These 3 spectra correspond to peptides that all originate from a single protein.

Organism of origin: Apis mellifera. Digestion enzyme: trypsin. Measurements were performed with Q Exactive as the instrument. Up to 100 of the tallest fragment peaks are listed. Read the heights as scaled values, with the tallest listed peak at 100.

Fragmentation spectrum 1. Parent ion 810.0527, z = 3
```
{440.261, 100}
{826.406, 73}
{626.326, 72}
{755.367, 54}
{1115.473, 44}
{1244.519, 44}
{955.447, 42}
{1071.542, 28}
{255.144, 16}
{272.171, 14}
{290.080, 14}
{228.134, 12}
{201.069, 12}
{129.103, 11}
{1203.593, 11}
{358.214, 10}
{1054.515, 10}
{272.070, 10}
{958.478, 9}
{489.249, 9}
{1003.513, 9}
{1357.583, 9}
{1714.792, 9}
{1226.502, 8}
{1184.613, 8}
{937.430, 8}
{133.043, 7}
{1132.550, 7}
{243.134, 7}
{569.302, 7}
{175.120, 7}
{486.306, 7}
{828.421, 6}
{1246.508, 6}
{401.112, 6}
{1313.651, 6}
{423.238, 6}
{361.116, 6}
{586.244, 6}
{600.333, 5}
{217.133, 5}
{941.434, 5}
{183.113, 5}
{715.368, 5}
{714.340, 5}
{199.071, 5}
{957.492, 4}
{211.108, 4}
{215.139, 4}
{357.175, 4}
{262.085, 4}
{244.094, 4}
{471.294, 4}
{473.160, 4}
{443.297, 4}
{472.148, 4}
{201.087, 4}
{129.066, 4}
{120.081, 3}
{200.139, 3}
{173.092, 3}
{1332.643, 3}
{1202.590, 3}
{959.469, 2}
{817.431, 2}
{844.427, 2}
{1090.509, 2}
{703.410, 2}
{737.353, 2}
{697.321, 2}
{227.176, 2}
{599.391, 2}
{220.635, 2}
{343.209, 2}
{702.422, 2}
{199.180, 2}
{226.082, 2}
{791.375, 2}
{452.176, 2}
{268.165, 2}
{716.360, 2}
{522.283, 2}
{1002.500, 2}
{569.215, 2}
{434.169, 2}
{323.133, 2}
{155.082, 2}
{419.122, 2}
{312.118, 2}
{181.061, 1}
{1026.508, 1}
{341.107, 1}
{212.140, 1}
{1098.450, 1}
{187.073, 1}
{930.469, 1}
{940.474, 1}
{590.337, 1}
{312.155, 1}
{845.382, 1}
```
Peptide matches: {"INENDKPFLIEC(+57.02)EAEGEPAPR": "99%"}
Fragment ions: 175.12 (y1); 272.17 (y2); 343.21 (y3); 440.26 (y4); 220.64 (y4++); 569.30 (y5); 626.33 (y6); 755.37 (y7); 826.41 (y8); 955.45 (y9); 1115.47 (y10); 1244.52 (y11); 1357.58 (y12); 1714.79 (y15); 228.13 (b2); 357.18 (b3); 586.24 (b5); 714.34 (b6); 1071.54 (b9); 1184.61 (b10); 1313.65 (b11); 737.35 (b12++); 255.14 (y2-NH3); 423.24 (y4-NH3); 937.43 (y9-H2O); 1098.45 (y10-NH3); 1226.50 (y11-H2O); 211.11 (b2-NH3); 569.22 (b5-NH3); 697.32 (b6-NH3); 941.43 (b8-NH3); 1054.52 (b9-NH3); 200.14 (a2); 173.09 (internal EA-CO); 187.07 (internal EG); 199.18 (internal LI-CO); 201.09 (internal EA); 215.14 (internal IE-CO); 226.08 (internal NE-H2O); 227.18 (internal LI); 243.13 (internal IE); 244.09 (internal NE); 262.09 (internal EC(+57.02)-CO); 272.07 (internal EC(+57.02)-H2O); 290.08 (internal EC(+57.02)); 358.21 (internal PFL); 361.12 (internal C(+57.02)EA); 401.11 (internal EC(+57.02)E-H2O); 419.12 (internal EC(+57.02)E); 471.29 (internal PFLI); 473.16 (internal NEND); 486.31 (internal KPFL); 120.08 (immonium F); 133.04 (immonium C(cam))

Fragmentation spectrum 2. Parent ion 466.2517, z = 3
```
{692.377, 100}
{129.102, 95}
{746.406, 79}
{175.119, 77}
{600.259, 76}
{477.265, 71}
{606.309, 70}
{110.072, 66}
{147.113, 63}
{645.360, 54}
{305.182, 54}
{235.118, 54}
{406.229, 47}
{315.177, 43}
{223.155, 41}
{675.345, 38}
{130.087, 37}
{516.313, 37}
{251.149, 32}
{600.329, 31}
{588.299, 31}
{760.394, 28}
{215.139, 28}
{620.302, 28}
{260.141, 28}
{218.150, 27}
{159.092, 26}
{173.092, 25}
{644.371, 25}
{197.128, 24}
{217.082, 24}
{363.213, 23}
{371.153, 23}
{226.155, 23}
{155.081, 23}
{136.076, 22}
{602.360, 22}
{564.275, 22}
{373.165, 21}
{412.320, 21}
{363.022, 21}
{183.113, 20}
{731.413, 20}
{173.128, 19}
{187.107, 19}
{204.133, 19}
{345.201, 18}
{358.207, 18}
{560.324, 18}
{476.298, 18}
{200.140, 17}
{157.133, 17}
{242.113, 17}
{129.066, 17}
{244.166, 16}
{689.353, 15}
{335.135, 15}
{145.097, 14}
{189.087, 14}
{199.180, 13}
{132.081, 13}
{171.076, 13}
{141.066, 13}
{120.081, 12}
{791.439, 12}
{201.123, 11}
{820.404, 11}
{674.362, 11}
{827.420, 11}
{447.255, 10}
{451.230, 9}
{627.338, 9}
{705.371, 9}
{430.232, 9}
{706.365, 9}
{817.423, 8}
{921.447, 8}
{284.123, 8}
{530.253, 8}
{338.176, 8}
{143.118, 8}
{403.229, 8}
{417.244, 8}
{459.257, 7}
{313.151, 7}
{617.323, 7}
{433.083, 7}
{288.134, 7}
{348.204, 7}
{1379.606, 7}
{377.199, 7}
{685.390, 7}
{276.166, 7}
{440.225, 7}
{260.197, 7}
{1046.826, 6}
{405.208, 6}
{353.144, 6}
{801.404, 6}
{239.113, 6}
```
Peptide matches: {"KPHITDVEATSAK": "99%"}
Fragment ions: 147.11 (y1); 218.15 (y2); 305.18 (y3); 406.23 (y4); 477.27 (y5); 606.31 (y6); 705.37 (y7); 820.40 (y8); 921.45 (y9); 226.16 (b2); 363.21 (b3); 476.30 (b4); 692.38 (b6); 791.44 (b7); 129.10 (y1-H2O); 130.09 (y1-NH3); 200.14 (y2-H2O); 201.12 (y2-NH3); 459.26 (y5-H2O); 588.30 (y6-H2O); 345.20 (b3-H2O); 560.32 (b5-NH3); 674.36 (b6-H2O); 675.35 (b6-NH3); 338.18 (b6-NH3++); 348.20 (internal PHI); 564.28 (internal PHITD); 110.07 (immonium H)

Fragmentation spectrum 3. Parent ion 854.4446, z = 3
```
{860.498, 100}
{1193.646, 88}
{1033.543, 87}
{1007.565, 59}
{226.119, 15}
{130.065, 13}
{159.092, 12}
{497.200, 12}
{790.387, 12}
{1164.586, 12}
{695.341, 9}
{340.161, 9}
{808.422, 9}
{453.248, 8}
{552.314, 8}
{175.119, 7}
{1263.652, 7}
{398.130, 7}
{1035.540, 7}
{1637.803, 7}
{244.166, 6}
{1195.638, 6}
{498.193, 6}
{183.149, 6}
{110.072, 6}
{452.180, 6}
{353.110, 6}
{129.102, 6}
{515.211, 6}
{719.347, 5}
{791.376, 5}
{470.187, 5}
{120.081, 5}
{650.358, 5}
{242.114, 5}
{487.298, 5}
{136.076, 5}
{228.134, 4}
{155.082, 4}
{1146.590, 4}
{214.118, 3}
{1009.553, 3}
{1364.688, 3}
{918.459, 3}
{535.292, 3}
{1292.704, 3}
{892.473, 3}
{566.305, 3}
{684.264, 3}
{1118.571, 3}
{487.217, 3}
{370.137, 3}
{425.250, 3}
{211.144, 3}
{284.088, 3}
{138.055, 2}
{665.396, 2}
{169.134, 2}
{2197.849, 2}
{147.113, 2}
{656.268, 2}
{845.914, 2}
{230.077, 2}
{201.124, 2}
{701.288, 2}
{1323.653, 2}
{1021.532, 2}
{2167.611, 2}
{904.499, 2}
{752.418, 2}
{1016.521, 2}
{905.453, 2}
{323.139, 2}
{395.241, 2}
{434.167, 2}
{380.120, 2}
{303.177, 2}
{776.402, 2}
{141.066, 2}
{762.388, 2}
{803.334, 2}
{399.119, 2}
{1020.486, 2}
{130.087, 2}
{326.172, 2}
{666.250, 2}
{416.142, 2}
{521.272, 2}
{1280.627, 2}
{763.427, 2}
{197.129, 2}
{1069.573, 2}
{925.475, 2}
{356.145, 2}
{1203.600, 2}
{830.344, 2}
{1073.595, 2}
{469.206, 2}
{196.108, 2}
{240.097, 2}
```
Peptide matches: {"GTTPQNLVISWTVMPQIEHNAPK": "99%"}
Fragment ions: 147.11 (y1); 244.17 (y2); 566.31 (y5); 695.34 (y6); 808.42 (y7); 1033.54 (y9); 1164.59 (y10); 1263.65 (y11); 1364.69 (y12); 1637.80 (y14); 925.48 (y16++); 129.10 (y1-H2O); 130.09 (y1-NH3); 1016.52 (y9-NH3); 141.07 (b2-H2O); 242.11 (b3-H2O); 340.16 (internal PQN); 453.25 (internal PQNL); 552.31 (internal PQNLV); 665.40 (internal PQNLVI); 719.35 (internal PQIEHN); 110.07 (immonium H); 159.09 (immonium W)
Probably mixed in: EGDNVWFPIYAIQR (2+, m/z 854.43): 175.12 (y1); 303.18 (y2); 416.14 (b4); 487.30 (y4); 515.21 (b5); 650.36 (y5); 701.29 (b6); 860.50 (y7); 1007.57 (y8); 1193.65 (y9)

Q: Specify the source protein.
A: Neuroglian isoform X1 (411829, A0A7M7MKH7).

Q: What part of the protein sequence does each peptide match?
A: INENDKPFLIECEAEGEPAPR (43-63), GTTPQNLVISWTVMPQIEHNAPK (718-740), KPHITDVEATSAK (964-976).

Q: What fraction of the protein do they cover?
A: Coverage = 57/1251 residues = 5%.